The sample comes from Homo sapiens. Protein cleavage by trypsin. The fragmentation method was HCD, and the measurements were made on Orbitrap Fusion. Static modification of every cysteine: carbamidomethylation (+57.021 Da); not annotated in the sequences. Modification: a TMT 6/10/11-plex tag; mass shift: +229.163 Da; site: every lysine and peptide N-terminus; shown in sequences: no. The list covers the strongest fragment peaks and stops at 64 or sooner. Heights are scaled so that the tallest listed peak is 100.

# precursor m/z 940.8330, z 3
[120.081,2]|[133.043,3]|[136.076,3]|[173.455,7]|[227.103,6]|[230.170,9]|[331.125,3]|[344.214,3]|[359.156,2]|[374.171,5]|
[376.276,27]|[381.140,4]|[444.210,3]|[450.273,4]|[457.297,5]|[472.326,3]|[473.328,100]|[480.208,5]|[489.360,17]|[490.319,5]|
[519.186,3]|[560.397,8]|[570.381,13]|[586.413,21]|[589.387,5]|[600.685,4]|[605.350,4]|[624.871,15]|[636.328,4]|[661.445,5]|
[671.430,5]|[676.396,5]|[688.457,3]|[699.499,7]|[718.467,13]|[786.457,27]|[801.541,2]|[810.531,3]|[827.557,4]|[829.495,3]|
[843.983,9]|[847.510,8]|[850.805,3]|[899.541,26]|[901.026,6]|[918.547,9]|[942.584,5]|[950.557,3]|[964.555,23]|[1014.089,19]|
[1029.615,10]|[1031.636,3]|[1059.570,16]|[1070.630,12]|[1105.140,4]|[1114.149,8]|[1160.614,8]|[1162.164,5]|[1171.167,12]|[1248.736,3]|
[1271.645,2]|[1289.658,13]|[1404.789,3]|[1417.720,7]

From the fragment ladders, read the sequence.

With a charge of 3+, the precursor at m/z 940.8330 amounts to 2819.477 Da as a neutral molecule.

For the y series, read from the C-terminus and start from water plus a proton (19.018):
y1 376.276: +357.258 = K(+229.16)
y2 473.328: +97.052 = P
y3 586.413: +113.085 = L/I
y4 699.499: +113.086 = L/I
y5 827.557: +128.058 = Q
y6 942.584: +115.027 = D
y7 1029.615: +87.031 = S
Last y -> MH+ (whole peptide): 1790.87 = an unresolved gap

Starting from a proton (1.007), the b series reads from the N-terminus:
b1 344.214: +343.207 = N with the terminal +229.16
b2 457.297: +113.083 = L/I
b3 570.381: +113.084 = L/I
b4 671.430: +101.049 = T
b5 786.457: +115.027 = D
b6 899.541: +113.084 = L/I
b7 1059.570: +160.029 = C(+57.02)
b8 1160.614: +101.044 = T
b9 1289.658: +129.044 = E
b10 1417.720: +128.062 = Q

From b 1417.720, y 1029.615 and the neutral mass: 374.16 = an unresolved gap

So far the sequence reads NLLTDLCTEQ[374.16 Da]SDQLLPK, with masses in place of the unread parts. I and L are not distinguished.

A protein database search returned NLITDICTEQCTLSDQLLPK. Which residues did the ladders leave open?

374.16 = C[+57.0215]TL (calculated 374.162)
The peptide's calculated mass is 2819.481 Da.

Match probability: 99%
Assigned peaks:
| m/z | ion |
|---|---|
| 133.043 | imm. C(cam) |
| 230.170 | cleaved tag |
| 331.125 | int(SDQ) |
| 344.214 | b1 |
| 359.156 | int(TEQ) |
| 376.276 | y1 |
| 444.210 | int(LSDQ) |
| 457.297 | b2 |
| 473.328 | y2 |
| 519.186 | int(CTEQ) |
| 570.381 | b3 |
| 586.413 | y3 |
| 671.430 | b4 |
| 699.499 | y4 |
| 786.457 | b5 |
| 810.531 | y5-NH3 |
| 827.557 | y5 |
| 899.541 | b6 |
| 942.584 | y6 |
| 1029.615 | y7 |
| 1059.570 | b7 |
| 1160.614 | b8 |
| 1271.645 | b9-H2O |
| 1289.658 | b9 |
| 1417.720 | b10 |